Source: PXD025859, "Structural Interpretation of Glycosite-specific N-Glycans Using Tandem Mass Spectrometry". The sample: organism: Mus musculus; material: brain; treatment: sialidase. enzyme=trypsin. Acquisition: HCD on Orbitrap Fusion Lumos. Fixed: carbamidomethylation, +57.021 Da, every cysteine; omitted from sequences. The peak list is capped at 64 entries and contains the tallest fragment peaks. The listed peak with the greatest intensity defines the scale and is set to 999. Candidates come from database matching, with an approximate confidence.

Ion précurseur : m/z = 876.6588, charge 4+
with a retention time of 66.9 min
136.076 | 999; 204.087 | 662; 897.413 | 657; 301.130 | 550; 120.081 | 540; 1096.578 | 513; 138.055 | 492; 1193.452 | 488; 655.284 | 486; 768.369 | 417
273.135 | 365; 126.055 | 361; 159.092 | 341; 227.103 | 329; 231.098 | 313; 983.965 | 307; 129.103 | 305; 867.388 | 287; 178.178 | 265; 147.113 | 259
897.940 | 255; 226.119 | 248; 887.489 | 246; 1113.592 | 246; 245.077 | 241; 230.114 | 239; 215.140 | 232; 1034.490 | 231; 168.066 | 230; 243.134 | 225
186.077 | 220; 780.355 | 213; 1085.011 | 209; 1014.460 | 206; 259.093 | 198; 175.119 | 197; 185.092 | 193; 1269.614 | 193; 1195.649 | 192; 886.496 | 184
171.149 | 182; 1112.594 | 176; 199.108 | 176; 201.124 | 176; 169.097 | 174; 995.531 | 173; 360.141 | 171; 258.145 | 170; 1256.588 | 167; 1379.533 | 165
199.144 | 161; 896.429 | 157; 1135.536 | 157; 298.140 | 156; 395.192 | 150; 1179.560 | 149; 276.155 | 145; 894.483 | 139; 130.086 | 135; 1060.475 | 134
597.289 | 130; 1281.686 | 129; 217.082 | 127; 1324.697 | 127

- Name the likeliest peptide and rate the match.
  - HYPEAGIQ[+0.9840]YSSTTTGDGRPLDIEFSGSCSLEK, probability 90%
- HYPEAGIQYSSTTTGDGRPLDIEFSGSCSLEK via the M+1 peak, probability 5%
The 1 Da shift has two readings: isotope or deamidation.

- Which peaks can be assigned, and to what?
  Imm-F = 120.081 | y1-H2O = 129.103 | y1-NH3 = 130.086 | Imm-Y = 136.076 | y1 = 147.113 | int. PE-CO = 199.108 | int. SL = 201.124 | int. IQ[+0.9840]-CO = 215.140 | int. PE = 227.103 | int. IQ[+0.9840] = 243.134 | y2-H2O = 258.145 | a2 = 273.135 | y2 = 276.155 | int. PEA = 298.140 | b2 = 301.130 | int. PEAGIQ[+0.9840] = 597.289 | b6 = 655.284 | b7 = 768.369 | y7 = 780.355 | y8 = 867.388 | b8 = 897.413 | y16 2+ = 897.940 | y18 2+ = 983.965 | y9 = 1014.460 | y19 2+ = 1034.490 | b9 = 1060.475 | y20 2+ = 1085.011 | y21 2+ = 1135.536 | y11 = 1256.588

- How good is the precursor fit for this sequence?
  Computed m/z 876.6531, giving +6.5 ppm error.

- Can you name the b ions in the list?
  b2, b6, b7, b8 and b9.